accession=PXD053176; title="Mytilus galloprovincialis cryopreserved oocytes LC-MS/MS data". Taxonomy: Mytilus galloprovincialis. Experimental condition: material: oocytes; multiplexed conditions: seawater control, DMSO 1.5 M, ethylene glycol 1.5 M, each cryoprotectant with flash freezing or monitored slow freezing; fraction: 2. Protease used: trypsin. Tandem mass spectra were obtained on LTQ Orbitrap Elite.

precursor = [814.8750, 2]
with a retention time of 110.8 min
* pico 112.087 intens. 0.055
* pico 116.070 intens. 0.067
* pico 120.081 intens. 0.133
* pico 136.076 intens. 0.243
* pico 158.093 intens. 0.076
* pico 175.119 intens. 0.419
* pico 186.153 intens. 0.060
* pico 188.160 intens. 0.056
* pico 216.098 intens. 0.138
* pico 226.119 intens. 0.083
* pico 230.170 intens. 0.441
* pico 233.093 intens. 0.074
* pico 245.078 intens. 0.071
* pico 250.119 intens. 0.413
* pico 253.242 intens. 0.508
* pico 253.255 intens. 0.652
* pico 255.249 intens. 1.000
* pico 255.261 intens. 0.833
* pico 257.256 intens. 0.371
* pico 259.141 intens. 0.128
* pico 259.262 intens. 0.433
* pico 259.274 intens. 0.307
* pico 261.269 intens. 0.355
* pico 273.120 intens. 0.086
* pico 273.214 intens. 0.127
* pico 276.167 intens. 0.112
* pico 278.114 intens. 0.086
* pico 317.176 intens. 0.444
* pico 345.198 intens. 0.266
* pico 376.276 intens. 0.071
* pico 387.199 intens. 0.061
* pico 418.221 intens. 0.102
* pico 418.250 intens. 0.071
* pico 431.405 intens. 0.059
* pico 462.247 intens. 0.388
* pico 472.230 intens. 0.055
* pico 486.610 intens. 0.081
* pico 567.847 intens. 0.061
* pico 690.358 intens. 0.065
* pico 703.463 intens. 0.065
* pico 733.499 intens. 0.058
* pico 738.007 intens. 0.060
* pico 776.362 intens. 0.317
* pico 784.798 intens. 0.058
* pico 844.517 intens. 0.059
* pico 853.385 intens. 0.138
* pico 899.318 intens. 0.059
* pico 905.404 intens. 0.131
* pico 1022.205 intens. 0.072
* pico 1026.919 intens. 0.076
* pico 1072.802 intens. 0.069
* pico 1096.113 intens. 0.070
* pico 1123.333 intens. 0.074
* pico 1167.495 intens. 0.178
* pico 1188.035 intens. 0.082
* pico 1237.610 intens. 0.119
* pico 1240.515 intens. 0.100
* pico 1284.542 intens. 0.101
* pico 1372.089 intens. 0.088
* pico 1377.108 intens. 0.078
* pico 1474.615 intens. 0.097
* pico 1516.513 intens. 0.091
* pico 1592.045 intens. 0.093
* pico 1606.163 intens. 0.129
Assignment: [TMT6plex]-DTTNDEFDWTR (favoured)
Peak annotations: 112.087 is imm. R-NH3, 120.081 is imm. F, 158.093 is y1-NH3, 175.119 is y1, 230.170 is intact tag, 259.141 is y2-NH3, 276.167 is y2, 345.198 is b1, 418.250 is a2, 462.247 is y3, 776.362 is b5, 853.385 is y6, 905.404 is b6, 1167.495 is b8, 1284.542 is y10